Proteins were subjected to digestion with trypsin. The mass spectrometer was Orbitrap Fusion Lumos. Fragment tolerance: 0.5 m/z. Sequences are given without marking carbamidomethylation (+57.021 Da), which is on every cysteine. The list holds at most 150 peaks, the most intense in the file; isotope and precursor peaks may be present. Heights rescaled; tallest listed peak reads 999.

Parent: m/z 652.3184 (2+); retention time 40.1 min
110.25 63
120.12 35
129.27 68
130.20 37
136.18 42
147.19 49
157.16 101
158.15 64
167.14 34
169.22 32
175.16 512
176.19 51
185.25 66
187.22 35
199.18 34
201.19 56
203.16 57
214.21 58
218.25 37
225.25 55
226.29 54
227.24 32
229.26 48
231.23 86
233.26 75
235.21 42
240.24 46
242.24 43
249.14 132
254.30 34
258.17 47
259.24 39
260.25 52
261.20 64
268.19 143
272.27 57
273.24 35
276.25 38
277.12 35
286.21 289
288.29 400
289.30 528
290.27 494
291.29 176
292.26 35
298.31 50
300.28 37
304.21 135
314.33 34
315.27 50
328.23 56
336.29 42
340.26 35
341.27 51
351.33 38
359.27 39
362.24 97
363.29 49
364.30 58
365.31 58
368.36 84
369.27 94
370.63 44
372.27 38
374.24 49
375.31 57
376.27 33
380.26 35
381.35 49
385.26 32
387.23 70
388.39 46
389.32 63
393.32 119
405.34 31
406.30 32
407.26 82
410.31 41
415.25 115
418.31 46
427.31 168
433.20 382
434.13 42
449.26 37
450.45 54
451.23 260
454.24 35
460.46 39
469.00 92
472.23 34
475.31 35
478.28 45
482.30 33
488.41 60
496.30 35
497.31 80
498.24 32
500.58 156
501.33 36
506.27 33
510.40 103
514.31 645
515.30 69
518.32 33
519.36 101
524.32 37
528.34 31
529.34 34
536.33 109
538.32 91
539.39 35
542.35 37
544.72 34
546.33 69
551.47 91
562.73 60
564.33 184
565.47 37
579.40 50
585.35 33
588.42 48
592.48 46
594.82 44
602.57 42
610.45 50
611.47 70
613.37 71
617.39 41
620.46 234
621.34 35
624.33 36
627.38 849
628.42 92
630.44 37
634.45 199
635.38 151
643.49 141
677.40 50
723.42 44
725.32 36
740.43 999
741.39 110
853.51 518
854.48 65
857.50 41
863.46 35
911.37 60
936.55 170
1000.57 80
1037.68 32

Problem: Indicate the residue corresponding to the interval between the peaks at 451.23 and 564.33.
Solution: Gap of 113.10 observed, consistent with residue mass 113.08 for leucine or isoleucine (L/I).

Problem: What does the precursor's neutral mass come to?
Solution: 1302.622 Da, where the mass equals 2 times (m/z − 1.00728).

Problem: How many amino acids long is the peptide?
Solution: Length: 11 residues.

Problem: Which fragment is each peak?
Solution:
427.31: y3 +HDR
514.31: y4 +S
627.38: y5 +I
740.43: y6 +I
853.51: y7 +I
1000.57: y8 +M(ox)
551.47: y9²⁺ +T
203.16: b2 +DS
304.21: b3 +T
451.23: b4 +M(ox)
564.33: b5 +I
677.40: b6 +I
157.16: y1-H2O
496.30: y4-H2O
497.31: y4-NH3
723.42: y6-NH3
286.21: b3-H2O
433.20: b4-H2O
546.33: b5-H2O
276.25: a3
536.33: a5
175.16: y1 or a2
643.49: prec-H2O²⁺
434.13: b4-H2O 13C
498.24: y4-NH3 13C
515.30: y4 13C
565.47: b5 13C
628.42: y5 13C
741.39: y6 13C
854.48: y7 13C

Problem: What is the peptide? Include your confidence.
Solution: DSTM(ox)IIISHDR
Estimated probability: 99%

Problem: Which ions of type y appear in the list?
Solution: y3, y4, y5, y6, y7, y8 and y9.

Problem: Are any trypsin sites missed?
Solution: Missed sites: 0.

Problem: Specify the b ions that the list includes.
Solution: b2, b3, b4, b5 and b6.

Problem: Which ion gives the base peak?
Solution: Peak m/z 740.43 -> y6: the last 6 residues (IISHDR), charge 1+.